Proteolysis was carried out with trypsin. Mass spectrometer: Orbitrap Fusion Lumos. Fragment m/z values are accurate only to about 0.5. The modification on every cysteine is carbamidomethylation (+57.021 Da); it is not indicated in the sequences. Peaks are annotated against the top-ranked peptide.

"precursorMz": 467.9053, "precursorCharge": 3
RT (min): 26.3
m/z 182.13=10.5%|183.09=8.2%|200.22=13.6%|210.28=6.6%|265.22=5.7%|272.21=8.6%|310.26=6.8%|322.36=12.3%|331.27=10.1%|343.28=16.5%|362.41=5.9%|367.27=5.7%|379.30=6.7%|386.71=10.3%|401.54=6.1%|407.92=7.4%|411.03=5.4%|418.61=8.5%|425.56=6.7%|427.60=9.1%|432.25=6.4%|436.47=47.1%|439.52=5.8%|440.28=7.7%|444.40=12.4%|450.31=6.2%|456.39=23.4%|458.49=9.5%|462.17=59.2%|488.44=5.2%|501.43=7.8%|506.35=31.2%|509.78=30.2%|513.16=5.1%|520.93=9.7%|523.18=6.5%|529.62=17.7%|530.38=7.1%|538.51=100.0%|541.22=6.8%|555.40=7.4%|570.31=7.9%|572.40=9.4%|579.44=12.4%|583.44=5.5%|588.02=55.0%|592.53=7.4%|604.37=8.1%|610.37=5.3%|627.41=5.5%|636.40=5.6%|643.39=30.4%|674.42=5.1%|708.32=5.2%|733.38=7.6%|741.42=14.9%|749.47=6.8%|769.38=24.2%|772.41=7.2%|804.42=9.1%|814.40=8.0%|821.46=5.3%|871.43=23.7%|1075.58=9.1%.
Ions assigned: y2 272.21, y3 343.28, y4 506.35, y5 643.39, y5(2+) 322.36, y6(2+) 379.30, y7 814.40, y7(2+) 407.92, y8 871.43, y8(2+) 436.47, y9(2+) 509.78, y10 1075.58, y10(2+) 538.51, y11(2+) 588.02, b2-H2O 210.28, b3-NH3 310.26, b4-NH3 367.27, b6-H2O 570.31, b7-H2O 627.41, b8-H2O 741.42, a2 200.22, precursor-H2O(3+) 462.17
Proposed peptide: QVVGFGGNHYAPR
Conf.: 99%
PTMs: none
Molecular formula: C63H92N20O17
Calculated monoisotopic mass: 1400.6949 Da
Cleavages seen: 10 of 12
Neutral mass: 1400.694 Da
Residues whose order the peaks leave open: Q1-V2, P12-R13